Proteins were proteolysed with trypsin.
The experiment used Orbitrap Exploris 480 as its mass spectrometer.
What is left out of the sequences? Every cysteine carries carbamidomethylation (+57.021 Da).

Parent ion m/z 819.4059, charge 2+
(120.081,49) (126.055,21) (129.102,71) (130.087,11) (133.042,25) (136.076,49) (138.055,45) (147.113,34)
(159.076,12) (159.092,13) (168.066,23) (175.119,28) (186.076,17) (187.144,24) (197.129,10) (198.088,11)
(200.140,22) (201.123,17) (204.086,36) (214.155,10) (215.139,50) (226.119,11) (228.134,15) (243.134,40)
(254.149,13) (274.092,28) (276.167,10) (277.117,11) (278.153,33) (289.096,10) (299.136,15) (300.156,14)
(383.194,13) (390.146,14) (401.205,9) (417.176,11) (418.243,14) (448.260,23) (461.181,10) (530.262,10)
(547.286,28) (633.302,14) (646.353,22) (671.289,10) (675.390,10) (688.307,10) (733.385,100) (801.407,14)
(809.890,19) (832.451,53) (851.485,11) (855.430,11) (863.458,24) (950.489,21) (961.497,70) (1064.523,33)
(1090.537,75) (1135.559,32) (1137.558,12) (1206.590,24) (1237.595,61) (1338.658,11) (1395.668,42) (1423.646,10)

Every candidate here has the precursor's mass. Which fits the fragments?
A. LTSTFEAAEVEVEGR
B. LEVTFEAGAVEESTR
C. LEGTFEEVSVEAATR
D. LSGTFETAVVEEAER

C
Matched ions (b and y): 3 for A, 4 for B, 15 for C and 2 for D.

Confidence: very strong
Annotation: 175.119 = y1, 276.167 = y2, 418.243 = y4, 547.286 = y5, 646.353 = y6, 733.385 = y7, 832.451 = y8, 961.497 = y9, 1090.537 = y10, 1237.595 = y11, 1338.658 = y12, 1395.668 = y13, 243.134 = b2, 300.156 = b3, 401.205 = b4, 383.194 = b4-H2O, 530.262 = b5-H2O, 215.139 = a2, 159.076 = int GT, 277.117 = int FE, 120.081 = Imm-F
Further peaks fit a co-eluting peptide: ITGCAANSGMNIAVMK [z=2] - 147.113 = y1, 278.153 = y2, 448.260 = y4, 675.390 = y6, 688.307 = b7, 1064.523 = y10, 1135.559 = y11, 1423.646 = y14